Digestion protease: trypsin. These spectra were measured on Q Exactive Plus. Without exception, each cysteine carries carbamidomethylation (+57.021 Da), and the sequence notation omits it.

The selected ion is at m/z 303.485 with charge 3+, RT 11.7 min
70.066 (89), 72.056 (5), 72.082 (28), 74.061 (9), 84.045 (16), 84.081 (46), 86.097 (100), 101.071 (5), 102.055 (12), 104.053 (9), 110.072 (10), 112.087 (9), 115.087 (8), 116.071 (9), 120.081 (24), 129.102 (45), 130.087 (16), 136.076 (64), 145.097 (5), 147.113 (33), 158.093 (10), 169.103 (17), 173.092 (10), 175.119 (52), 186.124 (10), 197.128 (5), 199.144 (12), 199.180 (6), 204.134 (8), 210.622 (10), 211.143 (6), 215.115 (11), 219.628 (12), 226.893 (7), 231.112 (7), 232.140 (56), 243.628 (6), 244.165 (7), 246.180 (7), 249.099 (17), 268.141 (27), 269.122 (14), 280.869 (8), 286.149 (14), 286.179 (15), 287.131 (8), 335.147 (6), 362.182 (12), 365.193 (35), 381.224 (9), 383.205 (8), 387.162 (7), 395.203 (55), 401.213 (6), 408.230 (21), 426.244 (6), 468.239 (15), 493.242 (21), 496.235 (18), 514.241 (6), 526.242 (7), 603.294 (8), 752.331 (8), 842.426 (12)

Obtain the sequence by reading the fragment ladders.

Given a precursor m/z of 303.485 and a charge of 3+, the neutral mass equals 907.433 Da.

Reading the y ions from the C-terminus, with water plus a proton (19.018) as the start:
y1 175.119: +156.101 = R
y2 232.140: +57.021 = G
y3 395.203: +163.063 = Y
y4 526.242: +131.039 = M
The whole peptide (MH+) lies 382.20 above the last y ion, matching a gap of unknown composition

b ions read from the N-terminal end; the starting point is a proton (1.007):
b2 286.149: +285.142 = tentatively E + R, or V + W, order unknown
b3 383.205: +97.056 = P
b4 514.241: +131.036 = M
Interval from the last b ion to the full peptide (MH+ less H2O): 376.19 = a gap of unknown composition

Combined: [285.142 Da]PMYGR. These steps give only the mass of each gap.

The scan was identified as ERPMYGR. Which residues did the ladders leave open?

285.142: ER, 285.144 by calculation
Total: 907.433 Da calculated, 907.433 Da from the precursor.

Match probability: 99%
Peaks accounted for:
70.066	Imm-P
84.045	Imm-E-H2O
102.055	a1
104.053	Imm-M
112.087	Imm-R-NH3
136.076	Imm-Y
158.093	y1-NH3
175.119	y1
215.115	y2-NH3
232.140	y2
268.141	b2-H2O
269.122	b2-NH3
286.149	b2
365.193	b3-H2O
383.205	b3
395.203	y3
496.235	b4-H2O
514.241	b4
526.242	y4